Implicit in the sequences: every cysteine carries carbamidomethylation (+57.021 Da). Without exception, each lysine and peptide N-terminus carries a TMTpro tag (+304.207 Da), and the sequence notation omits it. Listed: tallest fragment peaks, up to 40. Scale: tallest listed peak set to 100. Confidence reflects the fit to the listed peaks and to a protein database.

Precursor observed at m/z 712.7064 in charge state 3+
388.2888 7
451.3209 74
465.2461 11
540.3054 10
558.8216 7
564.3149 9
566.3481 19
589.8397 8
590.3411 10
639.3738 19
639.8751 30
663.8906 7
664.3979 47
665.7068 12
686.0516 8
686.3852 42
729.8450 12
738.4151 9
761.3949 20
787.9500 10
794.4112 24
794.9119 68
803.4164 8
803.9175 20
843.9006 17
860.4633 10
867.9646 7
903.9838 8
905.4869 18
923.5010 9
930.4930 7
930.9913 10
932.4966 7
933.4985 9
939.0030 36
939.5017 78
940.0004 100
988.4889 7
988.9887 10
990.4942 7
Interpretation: CVGGT(ph)VVREDIDK
Confidence in the match: confident, 99%
Other possibilities: -
Chemical formula: C75[13C]14H153N20[15N]4O31PS
Mass error: +1.4 ppm
Explained intensity: 33%
Bonds covered: 8 of 12
Protein: RNA helicase (PF3D7_1468700, Q8IKF0)
Species: Plasmodium falciparum
What each peak is:
451.3209 y1+
639.8751 y8++ isotope
794.4112 b12-H3PO4++
761.3949 b5-H3PO4+
566.3481 y2+
639.3738 y8++
905.4869 y5-H2O+
465.2461 b1+
540.3054 y6++
860.4633 b6-H3PO4+
590.3411 y7++ isotope
923.5010 y5+
564.3149 b2+
589.8397 y7++

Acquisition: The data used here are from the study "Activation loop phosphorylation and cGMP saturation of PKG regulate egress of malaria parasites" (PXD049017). The sample material stems from Plasmodium falciparum 3D7. Experimental condition: strain: 3D7; material: schizonts; treatment: compound 2 for 2 h then washout for 15 min; extract: phosphopeptides (SMOAC TiO2 and Fe-NTA), high pH reversed-phase fraction; tmt mix: PKG-GFP control, pkg T695A and pkg T695E lines (rapamycin treated), 3 biological x 2 technical replicates; fraction: 4. Cleaved with trypsin. Precursors were fragmented using CID; instrument: Orbitrap Eclipse.